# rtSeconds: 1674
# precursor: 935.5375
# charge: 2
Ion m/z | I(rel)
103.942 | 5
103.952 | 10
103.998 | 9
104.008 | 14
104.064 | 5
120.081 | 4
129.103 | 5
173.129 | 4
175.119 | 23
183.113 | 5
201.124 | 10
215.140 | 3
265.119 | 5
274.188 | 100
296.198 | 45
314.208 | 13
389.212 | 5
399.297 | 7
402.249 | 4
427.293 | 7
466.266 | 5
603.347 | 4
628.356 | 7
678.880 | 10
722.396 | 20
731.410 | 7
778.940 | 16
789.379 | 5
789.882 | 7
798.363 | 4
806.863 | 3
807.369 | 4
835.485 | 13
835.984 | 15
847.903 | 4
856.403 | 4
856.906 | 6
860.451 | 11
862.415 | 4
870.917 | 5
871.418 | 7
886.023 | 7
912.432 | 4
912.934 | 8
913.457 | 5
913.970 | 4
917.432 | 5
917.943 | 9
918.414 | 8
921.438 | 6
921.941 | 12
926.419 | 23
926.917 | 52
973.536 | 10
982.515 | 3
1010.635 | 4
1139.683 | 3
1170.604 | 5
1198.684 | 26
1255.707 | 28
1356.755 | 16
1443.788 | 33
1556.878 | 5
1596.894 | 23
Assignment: VTLISTGPKLEQTIDVR
Posterior probability: 99%
PTMs: none; Formula: C82H144N22O27; Monoisotopic mass: 1869.0571 Da; Precursor mass error: +1.8 ppm; Matched intensity: 64%; Protein's organism: Methanococcus maripaludis; Neutral mass: 1869.060 Da; Order taken from the database: V1-T2, P8-K9, T13-I14
Interpreted peaks: 175.119 = y1, 274.188 = y2, 389.212 = y3, 603.347 = y5, 731.410 = y6, 860.451 = y7, 973.536 = y8, 1198.684 = y10, 1255.707 = y11, 628.356 = y11++, 1356.755 = y12, 678.880 = y12++, 1443.788 = y13, 722.396 = y13++, 1556.878 = y14, 778.940 = y14++, 835.485 = y15++, 201.124 = b2, 314.208 = b3, 427.293 = b4, 1010.635 = b10, 1139.683 = b11, 1596.894 = b15, 183.113 = b2-H2O, 296.198 = b3-H2O, 173.129 = a2, 399.297 = a4, 215.140 = int(TL), 835.984 = y15++ 13C

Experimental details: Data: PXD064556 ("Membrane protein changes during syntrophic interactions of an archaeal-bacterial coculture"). The study's record names Nitratidesulfovibrio vulgaris str. Hildenborough and Methanococcus maripaludis S2. The sample: treatment: monoculture; material: whole cells; medium: CCMA medium, anaerobic, 37 °C; time: stationary phase. Proteins were digested with trypsin. Spectra from Orbitrap Exploris 480, fragmentation method HCD.